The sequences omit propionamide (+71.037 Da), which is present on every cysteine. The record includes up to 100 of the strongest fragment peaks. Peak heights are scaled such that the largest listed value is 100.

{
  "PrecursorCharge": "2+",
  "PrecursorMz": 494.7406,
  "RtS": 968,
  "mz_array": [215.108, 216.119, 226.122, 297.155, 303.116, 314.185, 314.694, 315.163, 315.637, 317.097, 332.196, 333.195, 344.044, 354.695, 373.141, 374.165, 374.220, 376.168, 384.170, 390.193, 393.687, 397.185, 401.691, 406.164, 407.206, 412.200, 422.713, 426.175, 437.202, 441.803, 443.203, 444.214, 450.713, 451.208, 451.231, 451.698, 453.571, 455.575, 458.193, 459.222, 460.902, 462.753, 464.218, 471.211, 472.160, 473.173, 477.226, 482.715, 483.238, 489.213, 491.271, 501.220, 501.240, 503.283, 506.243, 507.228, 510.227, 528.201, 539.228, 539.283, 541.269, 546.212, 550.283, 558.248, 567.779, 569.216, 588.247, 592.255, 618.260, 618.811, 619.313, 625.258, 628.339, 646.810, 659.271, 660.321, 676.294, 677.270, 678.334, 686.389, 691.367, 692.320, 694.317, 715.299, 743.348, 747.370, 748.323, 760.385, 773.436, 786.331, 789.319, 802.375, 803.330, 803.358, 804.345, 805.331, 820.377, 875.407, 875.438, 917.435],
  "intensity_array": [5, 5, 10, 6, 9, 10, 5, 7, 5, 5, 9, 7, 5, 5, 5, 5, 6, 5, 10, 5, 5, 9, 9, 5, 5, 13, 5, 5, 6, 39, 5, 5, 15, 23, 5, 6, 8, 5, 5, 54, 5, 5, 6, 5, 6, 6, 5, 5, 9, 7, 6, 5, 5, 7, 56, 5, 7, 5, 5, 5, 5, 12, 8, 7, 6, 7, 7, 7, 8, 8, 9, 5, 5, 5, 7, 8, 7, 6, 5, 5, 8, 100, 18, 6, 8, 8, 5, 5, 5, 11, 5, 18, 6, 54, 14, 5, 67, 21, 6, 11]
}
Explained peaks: 297.155 is b3, 314.185 is y3-H2O, 315.163 is y3-NH3, 332.196 is y3, 412.200 is PQW internal, 450.713 is y7-NH3++, 459.222 is y7++, 483.238 is b4, 489.213 is y4-NH3, 506.243 is y4, 546.212 is WCQG internal, 692.320 is y5, 803.358 is y6-NH3, 820.377 is y6, 917.435 is y7
Best hit: APQWCQGK (99%)
Modified residues: only the fixed ones | Molecular formula: C43H65N13O12S | Calculated mass: 987.4596 Da | Explained intensity: 41% | Source protein: Myc box-dependent-interacting protein 1 (BIN1, O00499) | Organism: Homo sapiens | Neutral mass: 987.467 Da | Specificity: one end was not made by the enzyme | Residues whose order the peaks leave open: Q6-K8

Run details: Origin (species): Homo sapiens. The sample: material: cerebral cortex; clinical group: Alzheimer disease; extract: sarkosyl-insoluble fraction. Protein digestion was performed with trypsin. The peptides were measured on timsTOF Pro.